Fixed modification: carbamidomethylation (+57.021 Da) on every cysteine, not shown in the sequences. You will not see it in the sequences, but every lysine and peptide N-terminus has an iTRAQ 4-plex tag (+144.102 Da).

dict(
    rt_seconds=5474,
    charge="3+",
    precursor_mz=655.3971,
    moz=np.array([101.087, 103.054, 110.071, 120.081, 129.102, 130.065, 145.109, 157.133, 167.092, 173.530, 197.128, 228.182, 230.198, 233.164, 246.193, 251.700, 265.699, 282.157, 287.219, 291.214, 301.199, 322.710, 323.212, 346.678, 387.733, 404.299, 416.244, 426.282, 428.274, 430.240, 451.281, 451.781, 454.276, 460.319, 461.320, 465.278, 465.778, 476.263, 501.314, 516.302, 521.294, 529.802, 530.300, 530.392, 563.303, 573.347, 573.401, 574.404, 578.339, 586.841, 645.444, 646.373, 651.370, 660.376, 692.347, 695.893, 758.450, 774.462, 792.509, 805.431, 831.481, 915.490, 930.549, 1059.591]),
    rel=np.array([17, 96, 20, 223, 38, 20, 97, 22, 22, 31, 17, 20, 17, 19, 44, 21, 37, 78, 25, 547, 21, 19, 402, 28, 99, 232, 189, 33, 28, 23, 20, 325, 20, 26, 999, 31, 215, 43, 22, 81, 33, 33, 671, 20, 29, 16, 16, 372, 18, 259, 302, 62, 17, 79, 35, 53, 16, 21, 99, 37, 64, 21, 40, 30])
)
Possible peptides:
1. LKDEGVELFAIGIK: almost certain
Bond coverage: 12 of 13
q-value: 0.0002
Protein match: Collagen alpha-1(XII) chain (COL12A1, Q99715)
Residues: 1323-1336
Measured neutral mass: 1963.169 Da
Ions assigned: 461.32 = y3; 530.30 = b7 2+; 291.21 = y1; 323.21 = b3 2+; 574.40 = y4; 645.44 = y5; 586.84 = b8 2+; 404.30 = y2; 120.08 = Imm-F; 465.78 = b6 2+; 416.24 = b5 2+; 387.73 = b4 2+; 792.51 = y6; 145.11 = intact tag; 660.38 = b9 2+; 831.48 = b5; 695.89 = b10 2+; 930.55 = b6; 265.70 = b2 2+; 521.29 = b7-H2O 2+; 1059.59 = b7; 774.46 = b4; 530.39 = b2; 651.37 = b9-H2O 2+; 230.20 = a1

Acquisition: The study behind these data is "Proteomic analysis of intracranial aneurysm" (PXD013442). The sample was obtained from Homo sapiens. Recorded for this sample: material: brain vessel tissue; groups in itraq mix: control and three intracranial aneurysm subgroups (pooled). Digest: trypsin. Instrument = LTQ Orbitrap; fragmentation = HCD.